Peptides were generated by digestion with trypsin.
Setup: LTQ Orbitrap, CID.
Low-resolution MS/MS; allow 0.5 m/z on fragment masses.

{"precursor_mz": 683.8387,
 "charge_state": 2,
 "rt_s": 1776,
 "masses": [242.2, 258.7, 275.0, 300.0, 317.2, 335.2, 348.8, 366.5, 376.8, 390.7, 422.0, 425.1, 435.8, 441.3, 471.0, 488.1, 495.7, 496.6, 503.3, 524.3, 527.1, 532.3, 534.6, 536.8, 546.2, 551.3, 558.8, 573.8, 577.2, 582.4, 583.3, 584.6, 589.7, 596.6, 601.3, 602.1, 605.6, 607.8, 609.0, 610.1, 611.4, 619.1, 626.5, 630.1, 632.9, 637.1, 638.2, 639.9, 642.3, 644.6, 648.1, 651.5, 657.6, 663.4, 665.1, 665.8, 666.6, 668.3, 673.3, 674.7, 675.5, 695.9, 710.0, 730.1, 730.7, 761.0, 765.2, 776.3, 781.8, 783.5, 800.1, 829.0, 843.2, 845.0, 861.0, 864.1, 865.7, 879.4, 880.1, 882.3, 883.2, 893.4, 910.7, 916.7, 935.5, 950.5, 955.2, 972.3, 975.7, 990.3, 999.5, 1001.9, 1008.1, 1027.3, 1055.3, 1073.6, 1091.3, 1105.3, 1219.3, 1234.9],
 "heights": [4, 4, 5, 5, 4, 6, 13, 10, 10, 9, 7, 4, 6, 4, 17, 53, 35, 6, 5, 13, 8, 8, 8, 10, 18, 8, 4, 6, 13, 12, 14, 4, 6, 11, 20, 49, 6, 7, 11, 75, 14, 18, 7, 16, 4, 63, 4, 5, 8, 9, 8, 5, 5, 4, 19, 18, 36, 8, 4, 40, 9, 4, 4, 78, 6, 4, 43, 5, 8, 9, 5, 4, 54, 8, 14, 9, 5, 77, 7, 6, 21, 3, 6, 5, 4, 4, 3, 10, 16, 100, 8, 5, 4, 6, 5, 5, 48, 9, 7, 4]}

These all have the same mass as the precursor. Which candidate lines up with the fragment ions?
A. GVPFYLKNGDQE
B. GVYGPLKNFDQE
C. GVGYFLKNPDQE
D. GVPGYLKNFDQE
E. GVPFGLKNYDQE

C fits best. Matched b and y fragment ions: 6 for A, 12 for B, 19 for C, 8 for D and 7 for E.

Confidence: 0.99
Ions assigned: y4 at 488.1, y5 at 602.1, y6 at 730.1, y7 at 843.2, y8 at 990.3, y8^2 at 495.7, y9^2 at 577.2, b4 at 376.8, b5 at 524.3, b6 at 637.1, b7 at 765.2, b8 at 879.4, b10 at 1091.3, b10^2 at 546.2, b11 at 1219.3, b11^2 at 610.1, y4-NH3 at 471.0, y8-H2O at 972.3, b6-H2O at 619.1, parent-H2O^2 at 674.7, b6 13C at 638.2